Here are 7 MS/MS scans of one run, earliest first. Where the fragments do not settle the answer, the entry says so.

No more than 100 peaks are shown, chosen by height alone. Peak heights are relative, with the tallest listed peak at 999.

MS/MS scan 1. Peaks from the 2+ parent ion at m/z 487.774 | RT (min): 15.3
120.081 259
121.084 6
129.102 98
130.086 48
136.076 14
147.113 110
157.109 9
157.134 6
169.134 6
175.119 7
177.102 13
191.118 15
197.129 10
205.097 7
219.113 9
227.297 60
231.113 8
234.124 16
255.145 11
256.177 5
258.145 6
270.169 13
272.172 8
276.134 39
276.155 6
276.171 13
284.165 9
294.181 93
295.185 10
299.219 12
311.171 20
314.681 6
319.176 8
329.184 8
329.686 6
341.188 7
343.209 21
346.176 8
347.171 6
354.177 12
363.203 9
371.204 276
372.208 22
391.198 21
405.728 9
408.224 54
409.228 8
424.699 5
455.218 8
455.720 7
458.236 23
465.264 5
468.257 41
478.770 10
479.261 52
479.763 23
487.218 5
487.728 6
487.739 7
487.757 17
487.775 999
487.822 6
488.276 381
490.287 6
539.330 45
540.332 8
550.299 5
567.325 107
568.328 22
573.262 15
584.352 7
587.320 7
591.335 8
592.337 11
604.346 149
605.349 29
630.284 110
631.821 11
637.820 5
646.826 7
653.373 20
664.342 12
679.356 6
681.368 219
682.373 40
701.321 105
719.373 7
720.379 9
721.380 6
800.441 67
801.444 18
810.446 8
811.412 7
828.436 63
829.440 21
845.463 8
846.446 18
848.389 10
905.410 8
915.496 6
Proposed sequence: RVDPVNFK
Chance of being right: 99%
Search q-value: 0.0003; Measured neutral mass: 973.533 Da; Order taken from the database: R1-V2
Assignments: 147.113 y1 +K | 294.181 y2 +F | 408.224 y3 +N | 604.346 y5 +PV | 719.373 y6 +D | 256.177 b2 +RV | 371.204 b3 +D | 468.257 b4 +P | 567.325 b5 +V | 284.165 b5^2 | 681.368 b6 +N | 341.188 b6^2 | 828.436 b7 +F | 129.102 y1-H2O | 130.086 y1-NH3 | 276.171 y2-H2O | 391.198 y3-NH3 | 587.320 y5-NH3 | 354.177 b3-NH3 | 550.299 b5-NH3 | 664.342 b6-NH3 | 811.412 b7-NH3 | 343.209 a3 | 539.330 a5 | 653.373 a6 | 800.441 a7 | 478.770 parent-H2O^2 | 479.261 parent-NH3^2 | 487.775 parent^2 | 169.134 internal PV-CO | 197.129 internal PV | 311.171 internal PVN | 120.081 imm F | 121.084 imm F isotope | 295.185 y2 isotope | 372.208 b3 isotope | 409.228 y3 isotope | 479.763 parent-NH3^2 isotope | 488.276 parent^2 isotope | 540.332 a5 isotope | 568.328 b5 isotope | 605.349 y5 isotope | 682.373 b6 isotope | 801.444 a7 isotope | 829.440 b7 isotope

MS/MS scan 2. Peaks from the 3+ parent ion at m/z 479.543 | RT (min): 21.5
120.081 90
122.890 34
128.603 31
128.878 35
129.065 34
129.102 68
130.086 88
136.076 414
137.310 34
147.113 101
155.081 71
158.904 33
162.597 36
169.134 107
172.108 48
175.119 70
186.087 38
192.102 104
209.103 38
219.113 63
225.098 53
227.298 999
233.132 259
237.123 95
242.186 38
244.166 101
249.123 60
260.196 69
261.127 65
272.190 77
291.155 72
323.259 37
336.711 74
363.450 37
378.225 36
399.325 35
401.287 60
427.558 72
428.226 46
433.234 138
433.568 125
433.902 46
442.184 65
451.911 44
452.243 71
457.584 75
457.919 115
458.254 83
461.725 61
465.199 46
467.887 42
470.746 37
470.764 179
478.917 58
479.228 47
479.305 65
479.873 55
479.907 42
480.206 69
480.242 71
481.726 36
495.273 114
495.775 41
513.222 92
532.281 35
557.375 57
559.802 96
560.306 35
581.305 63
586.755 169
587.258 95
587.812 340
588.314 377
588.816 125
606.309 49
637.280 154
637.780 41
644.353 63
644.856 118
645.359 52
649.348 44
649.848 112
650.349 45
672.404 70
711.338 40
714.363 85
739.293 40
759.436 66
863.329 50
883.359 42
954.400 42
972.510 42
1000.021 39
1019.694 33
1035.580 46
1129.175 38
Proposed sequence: YTFAAHM(diox)DGTYK
Chance of being right: 70%
Measured neutral mass: 1435.607 Da
Assignments: 147.113 y1 +K | 883.359 y7 | 442.184 y7^2 | 954.400 y8 +A | 513.222 y9^2 +A | 586.755 y10^2 +F | 637.280 y11^2 +T | 129.102 y1-H2O | 130.086 y1-NH3 | 237.123 a2 | 120.081 imm F | 136.076 imm Y | 587.258 y10^2 isotope | 637.780 y11^2 isotope

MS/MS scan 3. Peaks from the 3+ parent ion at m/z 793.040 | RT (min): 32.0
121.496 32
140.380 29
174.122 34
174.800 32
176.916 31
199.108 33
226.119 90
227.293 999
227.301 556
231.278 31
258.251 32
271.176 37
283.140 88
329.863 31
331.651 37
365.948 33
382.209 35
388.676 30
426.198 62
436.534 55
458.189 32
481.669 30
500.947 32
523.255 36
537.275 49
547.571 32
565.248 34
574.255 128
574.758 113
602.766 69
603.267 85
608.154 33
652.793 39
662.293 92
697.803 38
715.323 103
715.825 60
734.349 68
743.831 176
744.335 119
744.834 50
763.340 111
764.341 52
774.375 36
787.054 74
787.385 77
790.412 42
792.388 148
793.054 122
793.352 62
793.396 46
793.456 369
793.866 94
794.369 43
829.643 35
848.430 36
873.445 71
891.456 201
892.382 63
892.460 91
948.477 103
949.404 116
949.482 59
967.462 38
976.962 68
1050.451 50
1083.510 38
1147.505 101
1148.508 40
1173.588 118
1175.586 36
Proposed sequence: TGPP(ox)GPP(ox)GVVGPQGPTGETGPM(ox)GER
Chance of being right: 30%
Measured neutral mass: 2376.098 Da
Assignments: 662.293 y6 | 331.651 y6^2 | 763.340 y7 +T | 892.382 y8 +E | 949.404 y9 +G | 1050.451 y10 +T | 1147.505 y11 +P | 574.255 y11^2 | 602.766 y12^2 +G | 715.323 y14^2 +PQ | 743.831 y15^2 +G | 426.198 b5 | 523.255 b6 +P | 891.456 b10 | 948.477 b11 +G | 1173.588 b13 +PQ | 1083.510 y11-CH4SO | 565.248 y11-H2O^2 | 967.462 y20-H2O^2 | 774.375 b9-H2O | 873.445 b10-H2O | 283.140 internal GPQ | 382.209 internal VGPQ | 574.758 y11^2 isotope | 603.267 y12^2 isotope | 715.825 y14^2 isotope | 744.335 y15^2 isotope | 744.834 y15^2 2nd isotope | 764.341 y7 isotope | 892.460 b10 isotope | 949.482 b11 isotope | 1148.508 y11 isotope

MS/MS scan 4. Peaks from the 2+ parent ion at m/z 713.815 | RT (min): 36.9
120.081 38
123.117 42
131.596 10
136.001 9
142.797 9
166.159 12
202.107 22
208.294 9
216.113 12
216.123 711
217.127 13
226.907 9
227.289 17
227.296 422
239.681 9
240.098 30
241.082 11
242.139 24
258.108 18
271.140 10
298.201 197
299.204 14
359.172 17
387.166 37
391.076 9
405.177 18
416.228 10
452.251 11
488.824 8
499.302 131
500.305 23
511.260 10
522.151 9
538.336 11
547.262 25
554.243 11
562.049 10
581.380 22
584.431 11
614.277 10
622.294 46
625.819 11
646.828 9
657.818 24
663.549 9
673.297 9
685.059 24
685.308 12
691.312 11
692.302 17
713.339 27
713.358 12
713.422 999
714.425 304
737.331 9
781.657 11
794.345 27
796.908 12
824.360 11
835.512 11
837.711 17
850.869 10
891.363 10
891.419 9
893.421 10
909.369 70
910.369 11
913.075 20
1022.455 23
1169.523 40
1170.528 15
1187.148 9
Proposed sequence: EQFLDGDGW(ox)TSR
Chance of being right: 70%
Measured neutral mass: 1425.615 Da
Assignments: 622.294 y5 | 794.345 y7 +GD | 909.369 y8 +D | 1022.455 y9 +L | 1169.523 y10 +F | 258.108 b2 +EQ | 405.177 b3 +F | 547.262 y4-H2O | 891.363 y8-H2O | 240.098 b2-H2O | 241.082 b2-NH3 | 387.166 b3-H2O | 120.081 imm F | 910.369 y8 isotope | 1170.528 y10 isotope

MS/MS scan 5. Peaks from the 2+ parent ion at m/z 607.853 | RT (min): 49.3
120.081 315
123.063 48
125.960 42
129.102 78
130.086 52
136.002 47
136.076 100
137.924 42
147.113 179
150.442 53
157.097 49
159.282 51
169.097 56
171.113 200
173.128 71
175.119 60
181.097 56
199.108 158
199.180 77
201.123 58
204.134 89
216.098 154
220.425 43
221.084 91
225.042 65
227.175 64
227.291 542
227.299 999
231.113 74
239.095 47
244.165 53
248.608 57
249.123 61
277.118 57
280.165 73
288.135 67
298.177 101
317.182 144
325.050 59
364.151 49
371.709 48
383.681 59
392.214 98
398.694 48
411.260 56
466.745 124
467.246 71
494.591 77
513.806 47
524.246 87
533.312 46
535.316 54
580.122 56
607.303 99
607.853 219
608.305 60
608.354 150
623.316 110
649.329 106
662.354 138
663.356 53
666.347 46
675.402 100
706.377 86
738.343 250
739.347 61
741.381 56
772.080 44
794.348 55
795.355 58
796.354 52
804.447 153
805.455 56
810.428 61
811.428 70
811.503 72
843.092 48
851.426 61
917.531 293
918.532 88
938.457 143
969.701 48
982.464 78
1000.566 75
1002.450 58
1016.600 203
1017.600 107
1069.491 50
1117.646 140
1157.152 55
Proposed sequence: PTVLELGITGSK
Chance of being right: 99%
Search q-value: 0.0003; Protein: Serum paraoxonase/arylesterase 1 (PON1, P27169); Residues: 95-106; Measured neutral mass: 1213.691 Da; Order taken from the database: L6-I8, T9-S11
Assignments: 147.113 y1 +K | 392.214 y4 +TGS | 675.402 y7 +LGI | 804.447 y8 +E | 917.531 y9 +L | 1016.600 y10 +V | 1117.646 y11 +T | 199.108 b2 +PT | 298.177 b3 +V | 411.260 b4 +L | 129.102 y1-H2O | 130.086 y1-NH3 | 181.097 b2-H2O | 280.165 b3-H2O | 171.113 a2 | 607.853 parent^2 | 608.354 parent^2 isotope | 805.455 y8 isotope | 918.532 y9 isotope | 1017.600 y10 isotope

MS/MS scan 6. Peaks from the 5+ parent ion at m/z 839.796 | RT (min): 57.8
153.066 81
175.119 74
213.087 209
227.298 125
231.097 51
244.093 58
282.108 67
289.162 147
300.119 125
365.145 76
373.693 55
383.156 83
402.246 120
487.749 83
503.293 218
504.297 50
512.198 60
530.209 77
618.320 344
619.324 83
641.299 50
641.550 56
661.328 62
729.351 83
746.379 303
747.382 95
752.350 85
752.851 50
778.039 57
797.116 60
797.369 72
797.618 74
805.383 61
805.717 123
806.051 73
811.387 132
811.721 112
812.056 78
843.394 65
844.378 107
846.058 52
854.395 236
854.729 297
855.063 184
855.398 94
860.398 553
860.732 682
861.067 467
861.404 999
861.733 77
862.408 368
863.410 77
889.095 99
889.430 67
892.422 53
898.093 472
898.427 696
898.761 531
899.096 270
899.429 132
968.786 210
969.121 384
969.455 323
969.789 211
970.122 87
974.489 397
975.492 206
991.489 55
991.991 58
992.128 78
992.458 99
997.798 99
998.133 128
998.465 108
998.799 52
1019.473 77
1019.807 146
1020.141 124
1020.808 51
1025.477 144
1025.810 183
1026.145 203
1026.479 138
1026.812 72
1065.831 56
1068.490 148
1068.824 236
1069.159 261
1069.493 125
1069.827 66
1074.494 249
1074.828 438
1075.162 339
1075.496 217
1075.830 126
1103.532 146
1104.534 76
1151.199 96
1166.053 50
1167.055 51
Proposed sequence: EQGLRDIASTPHELYRN(deam)DYATM(ox)LPDSTEIDQDTINR
Chance of being right: 85%
Protein: Collagen alpha-2(VI) chain (COL6A2, P12110); Residues: 198-233; Measured neutral mass: 4193.944 Da; Order taken from the database: E1-N17, D18-A20, P24-D25
Assignments: 175.119 y1 +R | 289.162 y2 +N | 402.246 y3 +I | 503.293 y4 +T | 618.320 y5 +D | 746.379 y6 +Q | 373.693 y6^2 | 861.404 y7 +D | 974.489 y8 +I | 487.749 y8^2 | 1103.532 y9 +E | 752.350 y13^2 | 991.489 b17^2 | 661.328 b17^3 | 1166.053 b20^2 +DYA | 811.387 b21^3 +T | 860.398 b22^3 +M(ox) | 898.093 b23^3 +L | 968.786 b25^3 +PD | 997.798 b26^3 +S | 1074.494 b28^3 +TE | 729.351 y6-NH3 | 843.394 y7-H2O | 844.378 y7-NH3 | 213.087 internal PD | 231.097 internal TE | 244.093 internal DQ | 282.108 internal PDS-H2O | 300.119 internal PDS | 530.209 internal PDSTE | 504.297 y4 isotope | 619.324 y5 isotope | 747.382 y6 isotope | 752.851 y13^2 isotope | 811.721 b21^3 isotope | 812.056 b21^3 2nd isotope | 860.732 b22^3 isotope | 861.067 b22^3 2nd isotope | 862.408 y7 isotope | 863.410 y7 2nd isotope | 898.427 b23^3 isotope | 898.761 b23^3 2nd isotope | 899.096 b23^3 3rd isotope | 969.121 b25^3 isotope | 969.455 b25^3 2nd isotope | 969.789 b25^3 3rd isotope | 975.492 y8 isotope | 991.991 b17^2 isotope | 998.133 b26^3 isotope | 998.465 b26^3 2nd isotope | 998.799 b26^3 3rd isotope | 1074.828 b28^3 isotope | 1075.162 b28^3 2nd isotope | 1075.496 b28^3 3rd isotope | 1104.534 y9 isotope

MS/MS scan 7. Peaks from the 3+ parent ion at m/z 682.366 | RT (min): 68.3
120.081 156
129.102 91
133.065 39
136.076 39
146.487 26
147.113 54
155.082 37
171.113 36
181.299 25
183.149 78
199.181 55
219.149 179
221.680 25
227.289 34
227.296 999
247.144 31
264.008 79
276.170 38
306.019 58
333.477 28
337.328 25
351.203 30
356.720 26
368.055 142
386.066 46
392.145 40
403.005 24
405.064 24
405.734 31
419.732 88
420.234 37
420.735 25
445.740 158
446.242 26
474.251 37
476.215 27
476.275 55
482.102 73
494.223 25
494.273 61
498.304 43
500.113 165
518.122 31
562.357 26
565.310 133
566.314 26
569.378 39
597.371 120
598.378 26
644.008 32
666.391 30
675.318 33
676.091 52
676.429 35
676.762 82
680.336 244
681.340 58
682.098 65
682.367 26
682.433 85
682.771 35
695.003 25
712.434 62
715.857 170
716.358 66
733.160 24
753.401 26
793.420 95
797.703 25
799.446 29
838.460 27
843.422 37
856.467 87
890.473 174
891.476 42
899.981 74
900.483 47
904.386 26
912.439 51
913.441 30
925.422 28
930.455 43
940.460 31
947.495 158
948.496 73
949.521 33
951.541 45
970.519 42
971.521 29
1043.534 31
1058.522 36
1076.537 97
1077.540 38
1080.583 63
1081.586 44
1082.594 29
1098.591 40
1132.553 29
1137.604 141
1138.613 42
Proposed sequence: LIRDVW(ox)GIEGPIDAAFTR
Chance of being right: 90%
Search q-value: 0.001; Protein: Vitronectin (VTN, P04004); Residues: 195-212; Measured neutral mass: 2044.076 Da; Order taken from the database: L1-D4, A15-F16, T17-R18
Assignments: 276.170 y2 +TR | 494.273 y4 +AF | 565.310 y5 +A | 680.336 y6 +D | 793.420 y7 +I | 890.473 y8 +P | 445.740 y8^2 | 947.495 y9 +G | 474.251 y9^2 | 1076.537 y10 +E | 498.304 b4 | 597.371 b5 +V | 799.446 b6 +W(ox) | 856.467 b7 +G | 1098.591 b9 +IE | 1058.522 y10-H2O | 715.857 y13-H2O^2 | 838.460 b7-H2O | 419.732 b7-H2O^2 | 951.541 b8-H2O | 476.275 b8-H2O^2 | 1080.583 b9-H2O | 1137.604 b10-H2O | 199.181 a2 | 569.378 a5 | 682.367 parent^3 | 120.081 imm F | 420.234 b7-H2O^2 isotope | 420.735 b7-H2O^2 2nd isotope | 446.242 y8^2 isotope | 566.314 y5 isotope | 598.378 b5 isotope | 681.340 y6 isotope | 716.358 y13-H2O^2 isotope | 891.476 y8 isotope | 948.496 y9 isotope | 1077.540 y10 isotope | 1081.586 b9-H2O isotope | 1082.594 b9-H2O 2nd isotope | 1138.613 b10-H2O isotope

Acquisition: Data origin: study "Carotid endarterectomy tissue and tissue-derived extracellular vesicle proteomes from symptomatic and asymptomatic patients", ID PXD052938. Species: Homo sapiens. The proteins were cleaved with trypsin. MS/MS on Orbitrap Exploris 480, fragmentation by HCD.